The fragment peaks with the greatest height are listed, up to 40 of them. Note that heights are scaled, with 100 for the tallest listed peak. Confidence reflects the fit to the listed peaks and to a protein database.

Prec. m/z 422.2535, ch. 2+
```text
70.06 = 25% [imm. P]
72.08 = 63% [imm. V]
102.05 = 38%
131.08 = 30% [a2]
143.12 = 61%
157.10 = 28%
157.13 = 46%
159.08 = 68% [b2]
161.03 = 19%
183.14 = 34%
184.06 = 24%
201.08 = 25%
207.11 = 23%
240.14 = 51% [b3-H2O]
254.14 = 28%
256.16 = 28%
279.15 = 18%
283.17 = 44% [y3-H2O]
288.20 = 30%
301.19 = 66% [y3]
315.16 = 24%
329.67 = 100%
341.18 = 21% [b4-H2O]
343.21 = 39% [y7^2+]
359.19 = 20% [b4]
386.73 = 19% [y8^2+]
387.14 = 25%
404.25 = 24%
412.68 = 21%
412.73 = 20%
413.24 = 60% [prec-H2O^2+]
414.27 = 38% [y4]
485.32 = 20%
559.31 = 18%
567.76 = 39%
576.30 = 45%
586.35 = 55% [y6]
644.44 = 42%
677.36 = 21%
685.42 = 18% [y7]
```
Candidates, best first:
* ASVTALPGK, good, 90%
Modifications: none
Bond coverage: 6 of 8
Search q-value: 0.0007
From protein: TPX2 C-terminal domain-containing protein (L484_016889, W9S668)
Residues: 68-76
Order not fixed by the main ion series: P7-K9

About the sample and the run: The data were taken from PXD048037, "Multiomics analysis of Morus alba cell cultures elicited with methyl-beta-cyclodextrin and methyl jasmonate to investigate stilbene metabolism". organism=Morus alba. For digestion, trypsin was used. Setup: 6550 iFunnel Q-TOF LC/MS, CID.